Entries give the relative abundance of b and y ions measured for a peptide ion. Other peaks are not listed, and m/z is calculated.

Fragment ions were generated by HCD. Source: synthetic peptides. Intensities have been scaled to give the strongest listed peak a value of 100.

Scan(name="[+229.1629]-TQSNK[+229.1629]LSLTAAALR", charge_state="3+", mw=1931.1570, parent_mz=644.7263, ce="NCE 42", ions=[
    (175.1190,100.00,"y1"),
    (288.2030,8.00,"y2"),
    (331.2179,24.00,"b1"),
    (359.2401,6.00,"y3"),
    (430.2773,8.00,"y4"),
    (458.2847,2.00,"y9^2+"),
    (459.2765,15.00,"b2"),
    (501.3144,11.00,"y5"),
    (509.3083,32.01,"b5^2+"),
    (546.3085,8.00,"b3"),
    (565.8503,18.01,"b6^2+"),
    (602.3621,13.00,"y6"),
    (609.3663,32.01,"b7^2+"),
    (636.9137,3.00,"y10^2+"),
    (660.3514,8.00,"b4"),
    (665.9084,18.01,"b8^2+"),
    (693.9351,3.00,"y11^2+"),
    (715.4461,8.00,"y7"),
    (716.4322,30.00,"b9^2+"),
    (751.9507,21.00,"b10^2+"),
    (787.4693,14.00,"b11^2+"),
    (801.4805,7.00,"y13^2+"),
    (802.4781,23.00,"y8"),
    (822.9879,5.00,"b12^2+"),
    (879.5299,7.00,"b13^2+"),
    (915.5622,11.00,"y9"),
    (1017.6093,2.00,"b5")
])

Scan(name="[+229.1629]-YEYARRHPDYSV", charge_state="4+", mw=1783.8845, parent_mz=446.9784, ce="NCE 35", ions=[
    (118.0863,7.00,"y1"),
    (205.1183,1.00,"y2"),
    (402.5508,1.00,"b7^3+"),
    (434.9017,2.00,"b8^3+"),
    (473.2440,100.00,"b9^3+"),
    (515.2649,2.00,"y8^2+"),
    (522.2761,6.00,"b2"),
    (527.5984,10.00,"b10^3+"),
    (534.7930,4.00,"b6^2+"),
    (556.6091,7.00,"b11^3+")
])

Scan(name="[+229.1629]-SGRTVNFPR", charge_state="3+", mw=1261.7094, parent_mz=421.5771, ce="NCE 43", ions=[
    (175.1190,100.00,"y1"),
    (210.1237,3.37,"y3^2+"),
    (265.6660,20.23,"b3^2+"),
    (272.1717,58.45,"y2"),
    (316.1899,11.24,"b4^2+"),
    (317.2022,20.23,"b1"),
    (365.7241,11.24,"b5^2+"),
    (374.2237,29.22,"b2"),
    (419.2401,28.10,"y3"),
    (422.7455,79.79,"b6^2+"),
    (445.2538,3.37,"y7^2+"),
    (473.7645,11.24,"y8^2+"),
    (496.2798,4.50,"b7^2+"),
    (530.3248,2.25,"b3"),
    (533.2831,71.92,"y4"),
    (632.3515,29.22,"y5"),
    (733.3992,24.72,"y6"),
    (844.4838,6.74,"b6")
])

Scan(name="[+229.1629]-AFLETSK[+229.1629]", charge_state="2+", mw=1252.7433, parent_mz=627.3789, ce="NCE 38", ions=[
    (301.2073,100.00,"b1"),
    (347.2027,5.00,"y4^2+"),
    (376.2757,52.98,"y1"),
    (448.2757,83.01,"b2"),
    (463.3078,42.99,"y2"),
    (561.3598,56.98,"b3"),
    (564.3555,66.99,"y3"),
    (690.4024,64.99,"b4"),
    (693.3980,66.99,"y4"),
    (791.4501,21.00,"b5"),
    (806.4821,50.00,"y5"),
    (878.4821,14.00,"b6"),
    (953.5505,49.00,"y6")
])

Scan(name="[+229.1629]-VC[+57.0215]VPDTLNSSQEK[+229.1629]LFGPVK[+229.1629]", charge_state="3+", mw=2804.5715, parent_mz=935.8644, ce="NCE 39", ions=[
    (329.2386,54.98,"b1"),
    (376.2757,60.99,"y1"),
    (475.3441,3.00,"y2"),
    (489.2693,100.00,"b2"),
    (572.3969,31.01,"y3"),
    (588.3377,58.98,"b3"),
    (623.9180,13.00,"y7^2+"),
    (629.4184,54.98,"y4"),
    (688.4393,7.00,"y8^2+"),
    (752.4686,4.00,"y9^2+"),
    (776.4868,32.01,"y5"),
    (795.9846,4.00,"y10^2+"),
    (800.4174,24.00,"b5"),
    (839.5006,4.00,"y11^2+"),
    (889.5709,15.00,"y6"),
    (896.5221,4.00,"y12^2+"),
    (901.4651,8.00,"b6"),
    (953.0641,2.00,"y13^2+"),
    (959.0112,14.00,"b13^2+"),
    (1003.5880,9.00,"y14^2+"),
    (1014.5491,5.00,"b7"),
    (1015.5533,9.00,"b14^2+"),
    (1061.1014,1.00,"y15^2+"),
    (1089.0875,3.00,"b15^2+"),
    (1109.6278,21.00,"y16^2+"),
    (1117.5981,3.00,"b16^2+"),
    (1128.5920,3.00,"b8"),
    (1159.1620,2.00,"y17^2+"),
    (1215.6588,3.00,"b18^2+"),
    (1239.1774,2.00,"y18^2+"),
    (1375.8713,2.00,"y8"),
    (1559.7573,2.00,"b12")
])

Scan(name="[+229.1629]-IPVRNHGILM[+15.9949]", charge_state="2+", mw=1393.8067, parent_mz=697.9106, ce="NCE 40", ions=[
    (166.0532,13.16,"y1"),
    (279.1373,9.21,"y2"),
    (343.2543,100.00,"b1"),
    (405.2634,7.89,"b5^2+"),
    (440.3070,2.63,"b2"),
    (473.7928,13.16,"b6^2+"),
    (502.3036,82.91,"b7^2+"),
    (539.3754,6.58,"b3"),
    (558.8456,55.27,"b8^2+"),
    (586.3018,1.32,"y5"),
    (615.3876,21.06,"b9^2+"),
    (695.4766,5.26,"b4"),
    (809.5195,3.95,"b5"),
    (955.5142,2.63,"y8"),
    (1003.5999,5.26,"b7"),
    (1052.5670,14.48,"y9"),
    (1116.6840,2.63,"b8")
])

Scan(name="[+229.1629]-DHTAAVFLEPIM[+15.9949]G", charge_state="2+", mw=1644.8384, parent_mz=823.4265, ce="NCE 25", ions=[
    (223.0747,29.00,"y2"),
    (336.1588,4.00,"y3"),
    (345.1971,1.00,"b1"),
    (412.7268,6.00,"b6^2+"),
    (433.2115,89.01,"y4"),
    (482.2561,1.00,"b2"),
    (486.2610,12.00,"b7^2+"),
    (542.8030,5.00,"b8^2+"),
    (562.2542,8.00,"y5"),
    (583.3038,2.00,"b3"),
    (607.3243,18.01,"b9^2+"),
    (654.3409,4.00,"b4"),
    (655.8508,12.00,"b10^2+"),
    (675.3382,2.00,"y6"),
    (712.3928,6.00,"b11^2+"),
    (725.3780,6.00,"b5"),
    (785.9105,4.00,"b12^2+"),
    (822.4066,3.00,"y7"),
    (824.4464,100.00,"b6"),
    (971.5148,11.00,"b7"),
    (1084.5989,13.00,"b8"),
    (1213.6415,43.99,"b9"),
    (1423.7783,2.00,"b11")
])

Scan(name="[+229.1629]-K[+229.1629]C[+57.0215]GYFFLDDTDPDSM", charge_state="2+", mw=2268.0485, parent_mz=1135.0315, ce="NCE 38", ions=[
    (150.0583,17.39,"y1"),
    (237.0903,27.53,"y2"),
    (352.1173,8.70,"y3"),
    (449.1701,65.22,"y4"),
    (587.4281,63.77,"b1"),
    (687.8859,39.14,"b7^2+"),
    (745.3994,100.00,"b8^2+"),
    (747.4587,13.05,"b2"),
    (802.9128,92.78,"b9^2+"),
    (804.4802,24.65,"b3"),
    (853.4366,10.15,"b10^2+"),
    (910.9501,57.96,"b11^2+"),
    (959.4765,5.80,"b12^2+"),
    (967.5435,49.29,"b4"),
    (1114.6119,43.49,"b5"),
    (1261.6804,28.98,"b6"),
    (1374.7644,4.35,"b7"),
    (1489.7914,14.49,"b8"),
    (1604.8184,8.70,"b9")
])

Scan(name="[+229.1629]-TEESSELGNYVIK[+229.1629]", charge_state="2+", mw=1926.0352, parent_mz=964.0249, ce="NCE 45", ions=[
    (331.2179,4.00,"b1"),
    (376.2757,100.00,"y1"),
    (489.3598,36.01,"y2"),
    (588.4282,14.00,"y3"),
    (676.3351,54.98,"b4"),
    (751.4915,5.00,"y4"),
    (763.3671,34.01,"b5"),
    (892.4097,54.00,"b6"),
    (922.5559,4.00,"y6"),
    (1005.4938,10.00,"b7"),
    (1062.5153,12.00,"b8"),
    (1176.5582,14.00,"b9"),
    (1339.6215,3.00,"b10")
])

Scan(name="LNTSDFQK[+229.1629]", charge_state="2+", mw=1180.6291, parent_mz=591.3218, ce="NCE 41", ions=[
    (228.1343,42.99,"b2"),
    (329.1819,7.00,"b3"),
    (376.2757,100.00,"y1"),
    (504.3343,64.99,"y2"),
    (651.4027,64.01,"y3"),
    (766.4297,34.01,"y4"),
    (853.4617,32.01,"y5"),
    (954.5094,15.00,"y6")
])

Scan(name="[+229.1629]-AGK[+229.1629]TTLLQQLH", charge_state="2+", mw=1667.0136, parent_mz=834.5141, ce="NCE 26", ions=[
    (156.0768,18.99,"y1"),
    (269.1608,9.00,"y2"),
    (301.2073,2.00,"b1"),
    (397.2194,5.00,"y3"),
    (515.8367,2.00,"b6^2+"),
    (525.2780,3.00,"y4"),
    (572.3787,3.00,"b7^2+"),
    (636.4080,8.00,"b8^2+"),
    (638.3621,3.00,"y5"),
    (684.4141,1.00,"y10^2+"),
    (700.4373,52.98,"b9^2+"),
    (715.4867,1.00,"b3"),
    (751.4461,1.00,"y6"),
    (756.9793,100.00,"b10^2+"),
    (816.5344,1.00,"b4"),
    (917.5820,1.00,"b5"),
    (1030.6661,3.00,"b6"),
    (1143.7501,4.00,"b7"),
    (1271.8087,4.00,"b8"),
    (1399.8673,4.00,"b9"),
    (1512.9514,6.00,"b10")
])

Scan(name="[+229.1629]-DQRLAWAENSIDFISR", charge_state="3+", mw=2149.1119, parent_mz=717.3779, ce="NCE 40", ions=[
    (175.1190,68.02,"y1"),
    (262.1510,12.00,"y2"),
    (315.1821,22.00,"b3^2+"),
    (345.1971,56.01,"b1"),
    (371.7241,6.00,"b4^2+"),
    (375.2350,8.00,"y3"),
    (407.2426,13.00,"b5^2+"),
    (473.2557,6.00,"b2"),
    (500.2823,15.00,"b6^2+"),
    (522.3035,100.00,"y4"),
    (535.8008,13.00,"b7^2+"),
    (600.3221,27.00,"b8^2+"),
    (629.3568,4.00,"b3"),
    (637.3304,26.00,"y5"),
    (657.3436,33.01,"b9^2+"),
    (700.8596,32.01,"b10^2+"),
    (742.4409,3.00,"b4"),
    (750.4145,11.00,"y6"),
    (757.4017,8.00,"b11^2+"),
    (813.4780,7.00,"b5"),
    (814.9152,97.02,"b12^2+"),
    (837.4465,18.99,"y7"),
    (888.4493,8.00,"b13^2+"),
    (903.4683,37.99,"y15^2+"),
    (944.9914,2.00,"b14^2+"),
    (951.4894,26.00,"y8"),
    (988.5074,7.00,"b15^2+"),
    (999.5573,4.00,"b6"),
    (1070.5945,3.00,"b7"),
    (1080.5320,18.01,"y9"),
    (1151.5691,26.00,"y10"),
    (1199.6371,4.00,"b8"),
    (1337.6484,14.00,"y11"),
    (1408.6855,7.00,"y12"),
    (1521.7697,4.00,"y13"),
    (1628.8230,3.00,"b12")
])

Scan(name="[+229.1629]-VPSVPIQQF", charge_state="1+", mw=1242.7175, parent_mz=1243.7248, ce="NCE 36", ions=[
    (166.0863,6.00,"y1"),
    (294.1448,3.00,"y2"),
    (329.2386,100.00,"b1"),
    (422.2034,4.00,"y3"),
    (426.2914,7.00,"b2"),
    (513.3234,64.99,"b3"),
    (612.3918,36.01,"b4"),
    (632.3402,15.00,"y5"),
    (709.4446,4.00,"b5"),
    (731.4086,2.00,"y6"),
    (822.5287,5.00,"b6"),
    (915.4935,2.00,"y8"),
    (950.5872,3.00,"b7")
])